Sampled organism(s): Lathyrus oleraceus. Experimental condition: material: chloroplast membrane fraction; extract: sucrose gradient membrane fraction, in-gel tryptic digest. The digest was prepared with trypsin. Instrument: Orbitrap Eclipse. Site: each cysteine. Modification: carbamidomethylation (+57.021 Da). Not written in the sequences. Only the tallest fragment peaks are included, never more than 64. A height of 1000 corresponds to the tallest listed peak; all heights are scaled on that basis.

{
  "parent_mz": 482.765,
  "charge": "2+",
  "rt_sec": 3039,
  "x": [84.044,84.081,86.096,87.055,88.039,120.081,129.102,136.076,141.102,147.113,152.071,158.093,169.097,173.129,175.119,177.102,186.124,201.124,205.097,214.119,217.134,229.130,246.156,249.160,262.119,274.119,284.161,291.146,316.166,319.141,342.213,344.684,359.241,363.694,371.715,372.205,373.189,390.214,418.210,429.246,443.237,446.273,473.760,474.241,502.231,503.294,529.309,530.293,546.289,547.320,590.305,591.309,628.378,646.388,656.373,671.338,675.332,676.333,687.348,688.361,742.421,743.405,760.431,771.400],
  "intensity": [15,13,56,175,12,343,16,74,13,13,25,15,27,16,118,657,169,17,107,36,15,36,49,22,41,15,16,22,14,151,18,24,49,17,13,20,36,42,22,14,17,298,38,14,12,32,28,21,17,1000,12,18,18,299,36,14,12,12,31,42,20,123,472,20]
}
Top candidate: GFNVTSIAR
Confidence in the match: 0.99
Modified residues: none | Theoretical neutral mass: 963.5138 Da | Explained intensity: 88% | Bonds covered: 7 of 8 | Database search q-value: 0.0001 | Protein match: Divinyl chlorophyllide a 8-vinyl-reductase, chloroplastic (KIW84_015046, A0A9D5H074) | Organism: Pisum sativum | Order taken from the database: G1-F2
Peak labels: 86.096 (Imm-L/I), 87.055 (Imm-N), 120.081 (Imm-F), 158.093 (y1-NH3), 173.129 (int. VT-CO), 175.119 (y1), 177.102 (a2), 186.124 (int. NV-CO), 201.124 (int. VT), 205.097 (b2), 214.119 (int. NV), 229.130 (y2-NH3), 246.156 (y2), 262.119 (int. FN), 291.146 (a3), 319.141 (b3), 342.213 (y3-NH3), 359.241 (y3), 371.715 (y7-H2O 2+), 372.205 (y7-NH3 2+), 390.214 (a4), 418.210 (b4), 429.246 (y4-NH3), 446.273 (y4), 473.760 (prec-H2O 2+), 502.231 (b5-NH3), 529.309 (y5-H2O), 530.293 (y5-NH3), 547.320 (y5), 628.378 (y6-H2O), 646.388 (y6), 742.421 (y7-H2O), 743.405 (y7-NH3), 760.431 (y7)